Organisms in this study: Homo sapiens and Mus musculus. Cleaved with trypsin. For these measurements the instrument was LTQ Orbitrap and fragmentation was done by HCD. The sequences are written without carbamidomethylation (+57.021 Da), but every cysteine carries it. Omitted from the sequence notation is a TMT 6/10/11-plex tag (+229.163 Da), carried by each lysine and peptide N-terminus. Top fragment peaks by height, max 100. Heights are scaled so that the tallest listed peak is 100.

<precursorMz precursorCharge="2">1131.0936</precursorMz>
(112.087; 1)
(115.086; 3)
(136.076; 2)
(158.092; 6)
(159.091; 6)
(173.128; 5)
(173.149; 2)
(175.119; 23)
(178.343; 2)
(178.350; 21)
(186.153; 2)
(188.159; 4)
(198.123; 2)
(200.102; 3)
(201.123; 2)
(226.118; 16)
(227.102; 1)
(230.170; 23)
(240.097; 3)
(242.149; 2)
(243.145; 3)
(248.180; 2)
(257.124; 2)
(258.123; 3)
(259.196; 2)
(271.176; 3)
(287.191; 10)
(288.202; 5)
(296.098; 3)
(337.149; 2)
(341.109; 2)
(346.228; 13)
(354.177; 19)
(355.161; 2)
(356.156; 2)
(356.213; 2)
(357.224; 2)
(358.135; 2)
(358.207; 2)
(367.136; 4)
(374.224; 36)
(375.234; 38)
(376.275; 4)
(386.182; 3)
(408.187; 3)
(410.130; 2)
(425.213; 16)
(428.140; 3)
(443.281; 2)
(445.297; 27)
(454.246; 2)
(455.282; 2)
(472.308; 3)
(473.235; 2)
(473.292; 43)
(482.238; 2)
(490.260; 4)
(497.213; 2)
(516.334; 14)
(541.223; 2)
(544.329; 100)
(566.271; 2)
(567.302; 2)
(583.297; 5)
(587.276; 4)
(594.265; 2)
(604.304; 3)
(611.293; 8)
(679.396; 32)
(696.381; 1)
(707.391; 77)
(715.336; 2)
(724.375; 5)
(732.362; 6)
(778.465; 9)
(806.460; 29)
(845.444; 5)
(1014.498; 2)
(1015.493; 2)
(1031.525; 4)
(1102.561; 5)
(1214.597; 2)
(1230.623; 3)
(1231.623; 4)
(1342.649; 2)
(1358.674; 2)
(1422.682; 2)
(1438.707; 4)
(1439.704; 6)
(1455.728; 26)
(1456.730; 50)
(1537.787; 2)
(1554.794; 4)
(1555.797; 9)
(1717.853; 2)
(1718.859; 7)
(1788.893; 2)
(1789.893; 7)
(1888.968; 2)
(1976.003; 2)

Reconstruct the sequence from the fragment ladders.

Precursor m/z 1131.0936 at 2+ works out to 2260.173 Da neutral mass.

Reading from the C-terminal end, the y series starts at water plus a proton (19.018):
y1 175.119: +156.101 = R
y2 288.202: +113.083 = L/I
y3 375.234: +87.032 = S
y4 490.260: +115.026 = D
y5 604.304: +114.044 = N
y6 732.362: +128.058 = Q
y7 845.444: +113.082 = L/I
y8 1031.525: +186.081 = W
y9 1102.561: +71.036 = A
y10 1230.623: +128.062 = Q
y11 1358.674: +128.051 = Q
y12 1455.728: +97.054 = P
y13 1554.794: +99.066 = V
y14 1717.853: +163.059 = Y
y15 1788.893: +71.040 = A
Gap between the last y ion and the whole peptide (MH+): 472.29 = possibly R + S, after taking off the terminal +229.16 (order not shown)

In the b series, reading runs from the N-terminus and begins at a proton (1.007):
b1 287.191: +286.184 = G with the terminal +229.16
b2 374.224: +87.033 = S
b3 473.292: +99.068 = V
b4 544.329: +71.037 = A
b5 707.391: +163.062 = Y
b6 806.460: +99.069 = V

Peptide match GSVAYVPQQAWIQNDSLR; calc. mass 2260.180 Da. Telling L from I takes more than these masses.

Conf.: confident, 99%
What each peak is:
112.087: immonium R-NH3
136.076: immonium Y
158.092: y1-NH3+
159.091: immonium W
173.128: internal-SL-CO
175.119: y1+
198.123: internal-PQ-CO
200.102: internal-QA
201.123: internal-SL
226.118: internal-PQ
230.170: tag ion
242.149: internal-IQ
257.124: internal-QQ
258.123: internal-AW
259.196: a1+
271.176: y2-NH3+
287.191: b1+
288.202: y2+
346.228: a2+
354.177: internal-PQQ
356.213: b2-H2O+
357.224: y3-H2O+
358.135: internal-QND
358.207: y3-NH3+
374.224: b2+
375.234: y3+
386.182: internal-QAW
425.213: internal-PQQA
445.297: a3+
455.282: b3-H2O+
473.235: y4-NH3+
473.292: b3+
490.260: y4+
516.334: a4+
544.329: b4+
587.276: y5-NH3+
604.304: y5+
611.293: internal-PQQAW
679.396: a5+
707.391: b5+
715.336: y6-NH3+
724.375: internal-PQQAWI
732.362: y6+
778.465: a6+
806.460: b6+
845.444: y7+
1014.498: y8-NH3+
1015.493: y8-NH3+ 13C
1031.525: y8+
1102.561: y9+
1230.623: y10+
1231.623: y10+ 13C
1358.674: y11+
1438.707: y12-NH3+
1439.704: y12-NH3+ 13C
1455.728: y12+
1554.794: y13+
1717.853: y14+
1788.893: y15+